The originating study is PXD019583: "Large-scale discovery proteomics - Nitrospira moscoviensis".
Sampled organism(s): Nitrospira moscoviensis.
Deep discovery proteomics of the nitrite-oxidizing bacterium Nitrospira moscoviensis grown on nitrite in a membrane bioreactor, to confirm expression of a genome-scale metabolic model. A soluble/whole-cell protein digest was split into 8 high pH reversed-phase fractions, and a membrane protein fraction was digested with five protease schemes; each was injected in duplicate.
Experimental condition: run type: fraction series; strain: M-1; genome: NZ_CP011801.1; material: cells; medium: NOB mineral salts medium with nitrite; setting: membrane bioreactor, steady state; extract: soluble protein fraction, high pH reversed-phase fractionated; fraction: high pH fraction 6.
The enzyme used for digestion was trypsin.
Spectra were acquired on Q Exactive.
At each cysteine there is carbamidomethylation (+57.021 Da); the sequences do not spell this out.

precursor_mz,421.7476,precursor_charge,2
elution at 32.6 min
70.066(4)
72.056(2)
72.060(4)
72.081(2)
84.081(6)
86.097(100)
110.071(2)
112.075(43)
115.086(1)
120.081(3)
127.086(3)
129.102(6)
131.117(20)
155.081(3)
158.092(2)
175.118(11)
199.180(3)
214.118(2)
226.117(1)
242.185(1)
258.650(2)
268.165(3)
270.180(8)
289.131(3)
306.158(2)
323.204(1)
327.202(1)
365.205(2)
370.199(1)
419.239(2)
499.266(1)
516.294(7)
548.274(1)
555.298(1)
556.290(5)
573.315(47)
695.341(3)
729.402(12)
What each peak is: y(1) at 175.118; y(2) at 306.158; y(3) at 419.239; y(4) at 516.294; y(4)^2 at 258.650; y(5) at 573.315; y(6) at 729.402; y(6)^2 at 365.205; b(2) at 270.180; b(3) at 327.202; y(1)-17 at 158.092; y(2)-17 at 289.131; y(4)-17 at 499.266; y(5)-17 at 556.290; a(2) at 242.185; int. GP-28 at 127.086; int. GP at 155.081; int. K[Formyl]G at 214.118; int. GPL at 268.165; imm. P at 70.066; imm. L/I at 86.097
Sequence: LK[Formyl]GPLMR
Confidence: 90%
Modifications: formylation on K2; Chemical formula: C37H67N11O9S; Calculated monoisotopic mass: 841.4844 Da; Error: -4.4 ppm; Intensity explained: 69%; Backbone bonds with an ion: 6 of 6; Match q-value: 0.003; Precursor neutral mass: 841.481 Da; Order not fixed by the main ion series: none